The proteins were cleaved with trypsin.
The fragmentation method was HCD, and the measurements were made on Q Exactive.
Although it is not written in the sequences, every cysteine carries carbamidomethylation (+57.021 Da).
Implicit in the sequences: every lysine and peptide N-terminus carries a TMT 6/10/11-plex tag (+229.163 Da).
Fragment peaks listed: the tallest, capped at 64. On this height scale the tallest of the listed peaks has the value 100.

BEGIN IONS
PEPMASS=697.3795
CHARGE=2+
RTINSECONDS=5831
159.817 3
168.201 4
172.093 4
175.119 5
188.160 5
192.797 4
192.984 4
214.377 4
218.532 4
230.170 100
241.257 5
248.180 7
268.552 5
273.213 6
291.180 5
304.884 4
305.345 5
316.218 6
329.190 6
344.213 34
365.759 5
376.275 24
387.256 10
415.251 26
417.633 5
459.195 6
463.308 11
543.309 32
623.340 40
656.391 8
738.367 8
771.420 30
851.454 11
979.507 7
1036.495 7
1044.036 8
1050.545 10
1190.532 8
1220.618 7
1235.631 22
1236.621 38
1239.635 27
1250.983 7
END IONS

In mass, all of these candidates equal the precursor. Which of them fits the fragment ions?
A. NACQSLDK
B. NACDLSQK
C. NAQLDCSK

The peptide is NAQLDCSK (C).

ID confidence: 0.99
Fragment ions: 230.170 -> whole tag | 623.340 -> y3 | 344.213 -> b1 | 543.309 -> b3 | 771.420 -> b5 | 415.251 -> b2 | 376.275 -> y1 | 851.454 -> y5 | 463.308 -> y2 | 387.256 -> a2 | 1050.545 -> y7 | 738.367 -> y4 | 656.391 -> b4 | 979.507 -> y6 | 316.218 -> a1